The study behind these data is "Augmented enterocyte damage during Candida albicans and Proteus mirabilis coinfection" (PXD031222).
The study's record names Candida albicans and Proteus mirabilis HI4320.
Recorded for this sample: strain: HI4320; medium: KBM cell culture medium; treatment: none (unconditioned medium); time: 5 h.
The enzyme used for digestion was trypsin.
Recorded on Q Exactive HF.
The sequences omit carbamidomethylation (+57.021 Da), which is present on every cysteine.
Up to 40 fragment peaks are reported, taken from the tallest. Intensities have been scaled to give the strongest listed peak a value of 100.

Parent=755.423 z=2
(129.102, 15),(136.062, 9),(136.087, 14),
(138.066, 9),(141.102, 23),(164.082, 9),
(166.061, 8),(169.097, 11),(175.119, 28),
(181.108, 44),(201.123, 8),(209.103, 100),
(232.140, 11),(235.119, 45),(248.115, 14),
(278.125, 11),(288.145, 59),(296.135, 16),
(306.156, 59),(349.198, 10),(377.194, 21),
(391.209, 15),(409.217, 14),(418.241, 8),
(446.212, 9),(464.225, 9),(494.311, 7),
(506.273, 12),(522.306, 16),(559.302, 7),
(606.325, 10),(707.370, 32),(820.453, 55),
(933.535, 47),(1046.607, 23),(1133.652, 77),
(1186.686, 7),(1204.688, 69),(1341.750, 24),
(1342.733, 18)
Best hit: APHASLILTTSSVGR (99%)
Mods: none
Theoretical neutral mass: 1508.8311 Da
Share of listed intensity explained: 84%
Backbone bonds with an ion: 11 of 14
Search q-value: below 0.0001
From protein: Short chain dehydrogenase (PMI1337, B4EW28)
Residues: 143-157
Protein's organism: Proteus mirabilis
Residues the ladder does not order: A1-P2, T10-S11, S12-V13
Annotated peaks:
(129.102, 15) [?],(136.062, 9) [?],(136.087, 14) [?],
(138.066, 9) [?],(141.102, 23) [a(2)],(164.082, 9) [?],
(166.061, 8) [?],(169.097, 11) [b(2)],(175.119, 28) [y(1)],
(181.108, 44) [int(HA-CO)],(201.123, 8) [int(SL)],(209.103, 100) [int(HA)],
(232.140, 11) [y(2)],(235.119, 45) [int(PH)],(248.115, 14) [?],
(278.125, 11) [int(HAS-H2O)],(288.145, 59) [b(3)-H2O],(296.135, 16) [int(HAS)],
(306.156, 59) [b(3)],(349.198, 10) [a(4)],(377.194, 21) [b(4)],
(391.209, 15) [?],(409.217, 14) [int(HASL)],(418.241, 8) [y(4)],
(446.212, 9) [b(5)-H2O],(464.225, 9) [b(5)],(494.311, 7) [?],
(506.273, 12) [int(PHASL)],(522.306, 16) [?],(559.302, 7) [b(6)-H2O],
(606.325, 10) [y(6)],(707.370, 32) [y(7)],(820.453, 55) [y(8)],
(933.535, 47) [y(9)],(1046.607, 23) [?],(1133.652, 77) [y(11)],
(1186.686, 7) [y(12)-H2O],(1204.688, 69) [y(12)],(1341.750, 24) [y(13)],
(1342.733, 18) [?]